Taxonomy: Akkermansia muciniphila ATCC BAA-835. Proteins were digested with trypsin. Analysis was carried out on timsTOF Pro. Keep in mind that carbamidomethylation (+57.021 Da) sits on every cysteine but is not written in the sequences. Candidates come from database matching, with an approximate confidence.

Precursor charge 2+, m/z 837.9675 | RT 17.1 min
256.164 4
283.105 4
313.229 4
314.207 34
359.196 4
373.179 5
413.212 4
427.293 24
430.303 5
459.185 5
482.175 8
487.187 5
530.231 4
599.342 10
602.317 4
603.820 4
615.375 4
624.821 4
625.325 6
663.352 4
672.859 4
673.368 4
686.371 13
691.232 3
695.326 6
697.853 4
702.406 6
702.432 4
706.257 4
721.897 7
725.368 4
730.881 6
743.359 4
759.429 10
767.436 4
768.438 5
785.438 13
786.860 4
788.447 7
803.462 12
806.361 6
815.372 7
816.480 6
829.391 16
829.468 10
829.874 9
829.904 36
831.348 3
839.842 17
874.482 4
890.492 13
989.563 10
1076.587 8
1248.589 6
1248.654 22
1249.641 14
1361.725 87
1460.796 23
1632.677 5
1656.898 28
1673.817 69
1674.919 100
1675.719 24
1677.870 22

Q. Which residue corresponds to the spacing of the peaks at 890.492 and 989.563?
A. The spacing comes out at 99.071. That corresponds to valine (V), residue mass 99.068.

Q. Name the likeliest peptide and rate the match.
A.
1. TLVLN(deam)GSVSTSNAVIAK	firm, 98%

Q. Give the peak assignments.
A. 314.207 = b3 | 427.293 = b4 | 430.303 = y4 | 599.342 = b6 | 615.375 = y6 | 624.821 = y13 2+ | 625.325 = y13 2+ isotope | 672.859 = y14-NH3 2+ | 686.371 = b7 | 702.406 = y7 | 721.897 = y15-H2O 2+ | 767.436 = b8-H2O | 785.438 = b8 | 803.462 = y8 | 890.492 = y9 | 989.563 = y10 | 1076.587 = y11 | 1248.654 = y13 | 1361.725 = y14 | 1460.796 = y15 | 1674.919 = parent

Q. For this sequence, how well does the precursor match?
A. The computed m/z is 837.9673; the error is therefore +0.3 ppm.

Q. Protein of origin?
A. Outer membrane autotransporter barrel domain protein (Amuc_1723, B2UMI5), residues 1222 to 1238.

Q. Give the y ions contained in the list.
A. y4, y6, y7, y8, y9, y10, y11, y13, y14 and y15.

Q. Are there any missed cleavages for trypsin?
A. No.